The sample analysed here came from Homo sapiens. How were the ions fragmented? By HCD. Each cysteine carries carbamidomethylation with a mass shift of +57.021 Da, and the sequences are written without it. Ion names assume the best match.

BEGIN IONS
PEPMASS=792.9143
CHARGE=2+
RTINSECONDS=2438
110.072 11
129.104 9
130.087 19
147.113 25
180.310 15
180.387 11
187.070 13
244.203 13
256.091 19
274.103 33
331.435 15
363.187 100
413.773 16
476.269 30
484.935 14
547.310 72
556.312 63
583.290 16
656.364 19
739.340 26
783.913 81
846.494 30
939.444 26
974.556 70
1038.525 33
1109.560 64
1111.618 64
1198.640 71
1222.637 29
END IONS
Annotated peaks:
* 147.11 = y1
* 363.19 = y3
* 476.27 = y4
* 547.31 = y5
* 846.49 = y8
* 974.56 = y9
* 1111.62 = y10
* 556.31 = y10++
* 1198.64 = y11
* 656.36 = y12++
* 187.07 = b2
* 274.10 = b3
* 739.34 = b7
* 939.44 = b9
* 1038.53 = b10
* 1109.56 = b11
* 1222.64 = b12
* 129.10 = y1-H2O
* 130.09 = y1-NH3
* 256.09 = b3-H2O
* 783.91 = parent-H2O++
* 110.07 = immonium H
Putative peptide: DASLSHQSLVALSEK, 99%
Mass error: -0.9 ppm | Measured neutral mass: 1583.814 Da | Residues whose order the peaks leave open: D1-A2, S8-L9, S13-E14